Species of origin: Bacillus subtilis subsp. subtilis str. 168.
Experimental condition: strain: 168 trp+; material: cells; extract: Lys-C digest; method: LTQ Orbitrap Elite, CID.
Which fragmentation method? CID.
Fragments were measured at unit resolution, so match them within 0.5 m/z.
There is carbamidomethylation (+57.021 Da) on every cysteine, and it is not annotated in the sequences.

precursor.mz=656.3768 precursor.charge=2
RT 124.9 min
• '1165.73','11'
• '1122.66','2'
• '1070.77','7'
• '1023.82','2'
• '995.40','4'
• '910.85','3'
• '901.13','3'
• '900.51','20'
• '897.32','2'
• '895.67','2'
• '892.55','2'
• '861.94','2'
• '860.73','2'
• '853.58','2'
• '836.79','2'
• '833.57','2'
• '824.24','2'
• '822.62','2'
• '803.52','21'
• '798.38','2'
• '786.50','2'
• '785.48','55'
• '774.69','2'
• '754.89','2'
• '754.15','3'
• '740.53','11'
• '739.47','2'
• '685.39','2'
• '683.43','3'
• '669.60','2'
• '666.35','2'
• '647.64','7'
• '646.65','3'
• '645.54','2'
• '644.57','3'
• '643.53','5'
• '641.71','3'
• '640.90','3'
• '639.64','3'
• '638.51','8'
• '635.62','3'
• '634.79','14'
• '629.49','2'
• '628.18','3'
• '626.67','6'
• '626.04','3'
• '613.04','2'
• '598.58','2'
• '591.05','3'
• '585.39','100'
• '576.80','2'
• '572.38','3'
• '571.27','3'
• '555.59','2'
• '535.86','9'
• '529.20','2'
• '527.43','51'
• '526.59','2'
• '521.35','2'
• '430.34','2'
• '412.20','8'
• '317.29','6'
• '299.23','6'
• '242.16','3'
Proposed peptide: [Carbamyl]-VVGLCNVPIGIK
Probability: 0.90
Mods: carbamylation on the N-terminus; Chemical formula: C58H102N16O16S; Theoretical neutral mass: 1310.7380 Da; Precursor mass error: +0.8 ppm; Intensity explained: 61%; Cleavages seen: 8 of 11; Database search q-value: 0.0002; Protein match: Probable 6-phospho-beta-glucosidase (licH, P46320); Residues: 168-179; Precursor neutral mass: 1310.739 Da
Peak labels: 317.29 y3; 430.34 y4; 527.43 y5; 740.53 y7; 900.51 y8; 1070.77 y10; 535.86 y10++; 585.39 y11++; 572.38 b5; 785.48 b7; 1165.73 b11; 786.50 b7 isotope